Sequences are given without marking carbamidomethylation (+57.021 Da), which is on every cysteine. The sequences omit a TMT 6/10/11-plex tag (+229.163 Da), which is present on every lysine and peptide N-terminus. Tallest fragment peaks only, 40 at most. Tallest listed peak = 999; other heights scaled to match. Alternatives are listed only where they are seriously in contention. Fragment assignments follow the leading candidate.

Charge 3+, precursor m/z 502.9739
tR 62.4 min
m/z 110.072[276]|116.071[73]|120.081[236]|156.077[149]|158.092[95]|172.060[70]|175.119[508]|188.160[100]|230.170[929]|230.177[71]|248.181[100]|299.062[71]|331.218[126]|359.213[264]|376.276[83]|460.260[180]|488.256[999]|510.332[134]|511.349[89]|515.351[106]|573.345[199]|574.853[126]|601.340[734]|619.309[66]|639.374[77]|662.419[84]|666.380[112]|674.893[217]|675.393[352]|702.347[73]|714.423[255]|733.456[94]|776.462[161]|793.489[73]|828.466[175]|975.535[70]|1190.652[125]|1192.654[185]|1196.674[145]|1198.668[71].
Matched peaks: immonium F = 120.081; y1-NH3 = 158.092; y1 = 175.119; whole tag = 230.170; a1 = 331.218; b1 = 359.213; a2 = 460.260; b2 = 488.256; y6(2+) = 510.332; y2-NH3 = 515.351; a3 = 573.345; y7(2+) = 574.853; b3 = 601.340; y3-NH3 = 662.419; b4 = 714.423; y4-NH3 = 776.462; y4 = 793.489; b5 = 828.466; b6 = 975.535
Sequences that fit:
- EELINFKR, very strong
Modifications: only the fixed ones; Elemental formula: C63[13C]8H117N15[15N]2O18; Calculated monoisotopic mass: 1505.8972 Da; Explained intensity: 68%; Cleavages seen: 7 of 7; Taxon: Homo sapiens; Observed mass: 1505.900 Da; Order not fixed by the main ion series: none

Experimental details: Sample organism: Homo sapiens. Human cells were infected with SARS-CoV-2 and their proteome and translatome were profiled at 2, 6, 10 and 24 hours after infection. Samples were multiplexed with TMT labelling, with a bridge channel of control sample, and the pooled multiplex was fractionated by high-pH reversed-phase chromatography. Conditions of this sample: run type: fraction series; material: cells; fraction: 6. The proteins underwent trypsin digestion. Mass spectrometer: Q Exactive HF. Fragmentation method: HCD.